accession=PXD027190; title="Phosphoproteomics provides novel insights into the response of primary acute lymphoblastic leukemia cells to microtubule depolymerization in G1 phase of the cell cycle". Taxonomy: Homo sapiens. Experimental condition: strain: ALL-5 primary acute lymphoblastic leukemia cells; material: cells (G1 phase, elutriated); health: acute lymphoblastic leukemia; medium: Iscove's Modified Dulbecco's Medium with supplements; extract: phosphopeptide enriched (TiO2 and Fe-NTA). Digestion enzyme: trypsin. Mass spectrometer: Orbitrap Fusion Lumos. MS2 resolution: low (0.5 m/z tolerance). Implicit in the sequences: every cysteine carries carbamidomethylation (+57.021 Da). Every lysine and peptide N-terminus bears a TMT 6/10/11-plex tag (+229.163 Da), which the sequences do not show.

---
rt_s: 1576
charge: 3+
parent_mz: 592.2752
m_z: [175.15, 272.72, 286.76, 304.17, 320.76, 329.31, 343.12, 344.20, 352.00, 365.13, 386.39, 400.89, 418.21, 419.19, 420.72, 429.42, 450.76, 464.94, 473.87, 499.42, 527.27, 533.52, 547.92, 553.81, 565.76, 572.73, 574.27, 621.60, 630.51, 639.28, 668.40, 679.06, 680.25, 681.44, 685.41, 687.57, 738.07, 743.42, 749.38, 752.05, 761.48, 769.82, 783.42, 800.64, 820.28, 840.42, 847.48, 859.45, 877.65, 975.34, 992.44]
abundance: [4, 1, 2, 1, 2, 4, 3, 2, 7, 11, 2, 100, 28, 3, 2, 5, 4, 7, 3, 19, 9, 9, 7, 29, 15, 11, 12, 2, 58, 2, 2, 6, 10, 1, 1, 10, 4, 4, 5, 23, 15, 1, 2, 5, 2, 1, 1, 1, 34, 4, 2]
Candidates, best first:
1. RWLDGAS[+79.9663]FDNER | 99%
Chemical formula: C71[13C]4H113N21[15N]O26P | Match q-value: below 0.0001 | Organism: Homo sapiens | Observed mass: 1773.804 Da
Fragment matches:
y1+: 175.15
y3+: 418.21
y4+: 533.52
y5+: 680.25
y6+: 847.48
y8+: 975.34
b1+: 386.39
b4+: 800.64
b4++: 400.89
b5++: 429.42
b6++: 464.94
y6-H3PO4+: 749.38
y7-H2O++: 450.76
y9-H3PO4+: 992.44
b3-NH3+: 668.40
b7-H3PO4++: 499.42
b9-H3PO4++: 630.51
b10-H3PO4++: 687.57
b11-H3PO4++: 752.05
b8-H3PO4++ or b2+: 572.73
y3+ isotope: 419.19
y5+ isotope: 681.44